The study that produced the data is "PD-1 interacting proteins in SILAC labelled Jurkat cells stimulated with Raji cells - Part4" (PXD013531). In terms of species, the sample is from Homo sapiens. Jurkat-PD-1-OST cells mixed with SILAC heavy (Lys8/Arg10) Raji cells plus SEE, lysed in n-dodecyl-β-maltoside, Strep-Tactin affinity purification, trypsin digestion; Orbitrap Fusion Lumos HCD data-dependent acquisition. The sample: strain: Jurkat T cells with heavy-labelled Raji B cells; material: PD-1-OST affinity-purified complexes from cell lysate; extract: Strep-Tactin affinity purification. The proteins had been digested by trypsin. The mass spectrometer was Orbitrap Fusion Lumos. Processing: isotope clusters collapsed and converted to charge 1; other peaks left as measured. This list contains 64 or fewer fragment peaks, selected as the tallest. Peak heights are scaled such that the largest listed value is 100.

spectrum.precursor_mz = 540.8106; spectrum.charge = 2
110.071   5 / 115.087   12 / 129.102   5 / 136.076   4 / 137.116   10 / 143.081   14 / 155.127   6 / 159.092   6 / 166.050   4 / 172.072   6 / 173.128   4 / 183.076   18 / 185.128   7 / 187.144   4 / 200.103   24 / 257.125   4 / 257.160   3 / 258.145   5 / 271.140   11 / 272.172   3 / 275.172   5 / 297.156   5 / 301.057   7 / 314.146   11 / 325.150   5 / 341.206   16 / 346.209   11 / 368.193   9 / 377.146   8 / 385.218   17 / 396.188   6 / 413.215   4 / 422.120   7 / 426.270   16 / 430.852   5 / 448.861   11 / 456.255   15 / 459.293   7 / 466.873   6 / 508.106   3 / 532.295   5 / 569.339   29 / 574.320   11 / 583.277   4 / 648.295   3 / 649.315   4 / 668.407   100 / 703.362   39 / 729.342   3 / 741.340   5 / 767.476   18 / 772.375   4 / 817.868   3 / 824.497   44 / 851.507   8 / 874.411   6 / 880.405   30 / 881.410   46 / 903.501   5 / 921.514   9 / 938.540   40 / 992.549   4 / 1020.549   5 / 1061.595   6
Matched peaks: a2+ = 115.087, y1-H2O+ = 137.116, b2+ = 143.081, y1+ = 155.127, NG internal = 172.072, LA internal = 185.128, b3+ = 257.125, NGV internal = 271.140, b4+ = 314.146, y3-NH3+ = 368.193, y3+ = 385.218, b5-NH3+ = 396.188, b5+ = 413.215, y4+ = 456.255, p-NH3++ = 532.295, y5+ = 569.339, y6+ = 668.407, y7+ = 767.476, y8+ = 824.497, y9-NH3+ = 921.514, y9+ = 938.540, y10-NH3+ = 992.549
Interpretation: AANGVVLATEK[Label:13C(6)15N(2)] (confidence 0.99)
Modifications: a heavy SILAC label on K11 | Chemical formula: C40[13C]6H81N11[15N]2O16 | Error: +0.0 ppm | Intensity explained: 50% | Bonds covered: 8 of 10 | Protein match: Proteasome subunit alpha type-2 (PSMA2, P25787) | Protein's organism: Homo sapiens | Observed mass: 1079.607 Da | Stretches of unproven order: T9-E10